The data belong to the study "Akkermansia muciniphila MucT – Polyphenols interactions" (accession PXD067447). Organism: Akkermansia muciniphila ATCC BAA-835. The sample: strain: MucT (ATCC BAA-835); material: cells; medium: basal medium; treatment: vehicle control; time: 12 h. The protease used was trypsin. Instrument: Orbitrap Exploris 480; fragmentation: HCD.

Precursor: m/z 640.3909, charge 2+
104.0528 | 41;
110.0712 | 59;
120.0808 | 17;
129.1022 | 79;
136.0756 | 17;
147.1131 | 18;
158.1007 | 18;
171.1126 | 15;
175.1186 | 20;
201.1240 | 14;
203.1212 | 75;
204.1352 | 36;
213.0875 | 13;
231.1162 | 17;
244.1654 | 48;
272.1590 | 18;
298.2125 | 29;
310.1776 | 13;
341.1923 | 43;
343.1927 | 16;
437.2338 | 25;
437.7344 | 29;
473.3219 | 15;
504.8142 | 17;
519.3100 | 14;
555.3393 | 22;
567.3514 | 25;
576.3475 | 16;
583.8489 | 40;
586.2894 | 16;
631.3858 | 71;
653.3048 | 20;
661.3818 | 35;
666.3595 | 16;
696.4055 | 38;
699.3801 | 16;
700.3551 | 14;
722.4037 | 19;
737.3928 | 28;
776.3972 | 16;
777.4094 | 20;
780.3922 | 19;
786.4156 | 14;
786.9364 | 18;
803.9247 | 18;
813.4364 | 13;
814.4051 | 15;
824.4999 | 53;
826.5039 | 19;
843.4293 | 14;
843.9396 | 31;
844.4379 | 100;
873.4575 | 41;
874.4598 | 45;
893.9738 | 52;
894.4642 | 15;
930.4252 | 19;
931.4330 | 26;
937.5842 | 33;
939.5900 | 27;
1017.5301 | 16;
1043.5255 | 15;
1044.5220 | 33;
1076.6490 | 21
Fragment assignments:
147.1131 y1
204.1352 y2
341.1923 y3
696.4055 y6
824.4999 y7
937.5842 y8
504.8142 y9²⁺
555.3393 y10²⁺
583.8489 y11²⁺
171.1126 b2
272.1590 b3
826.5039 b8
939.5900 b9
1076.6490 b10
129.1022 y1-H2O
244.1654 a3
631.3858 precursor-H2O²⁺
110.0712 immonium H
Match: LGTALKELLHGK [0.99]
PTMs: none
Molecular formula: C58H102N16O16
Theoretical neutral mass: 1278.7660 Da
Error: +1.0 ppm
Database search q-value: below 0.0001
From protein: 8-amino-7-oxononanoate synthase (Amuc_1393, B2UKU4)
Order taken from the database: E7-L8
Likely interfering peptide: MVDEVREALPDGMGIRK (3+, m/z 639.33): b2 231.1162, y4 473.3219, y6 661.3818, y8 873.4575, b9 1043.5255